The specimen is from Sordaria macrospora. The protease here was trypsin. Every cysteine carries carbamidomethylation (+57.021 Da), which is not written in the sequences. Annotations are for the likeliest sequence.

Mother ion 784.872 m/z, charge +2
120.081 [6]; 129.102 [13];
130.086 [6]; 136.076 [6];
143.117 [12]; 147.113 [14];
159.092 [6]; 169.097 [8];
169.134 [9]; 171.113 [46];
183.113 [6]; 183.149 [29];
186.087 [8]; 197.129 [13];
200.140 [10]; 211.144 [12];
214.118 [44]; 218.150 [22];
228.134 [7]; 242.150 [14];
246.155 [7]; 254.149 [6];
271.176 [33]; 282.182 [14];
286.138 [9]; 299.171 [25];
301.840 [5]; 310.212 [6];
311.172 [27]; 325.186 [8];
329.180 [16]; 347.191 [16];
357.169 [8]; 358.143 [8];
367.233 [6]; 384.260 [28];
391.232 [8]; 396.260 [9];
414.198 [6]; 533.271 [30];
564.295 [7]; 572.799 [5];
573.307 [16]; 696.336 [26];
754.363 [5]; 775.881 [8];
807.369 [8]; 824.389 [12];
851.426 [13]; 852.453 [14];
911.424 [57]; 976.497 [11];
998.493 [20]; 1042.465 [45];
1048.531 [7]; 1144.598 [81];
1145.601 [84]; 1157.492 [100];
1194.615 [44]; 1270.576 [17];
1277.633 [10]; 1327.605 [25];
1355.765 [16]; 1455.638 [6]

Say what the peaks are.
129.102 → y1-H2O
130.086 → y1-NH3
136.076 → Y immonium
143.117 → a2
147.113 → y1
159.092 → W immonium
171.113 → b2
186.087 → int GAG
200.140 → y2-H2O
218.150 → y2
242.150 → b3
271.176 → a4
286.138 → int GLD
299.171 → b4
329.180 → y3-H2O
347.191 → y3
533.271 → y4
696.336 → y5
807.369 → y6-NH3
824.389 → y6
911.424 → y7
1042.465 → y8
1157.492 → y9
1270.576 → y10
1327.605 → y11

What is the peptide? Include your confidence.
LGAGLDMSQYWEAK
Probability correct: 99%

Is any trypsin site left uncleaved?
Zero.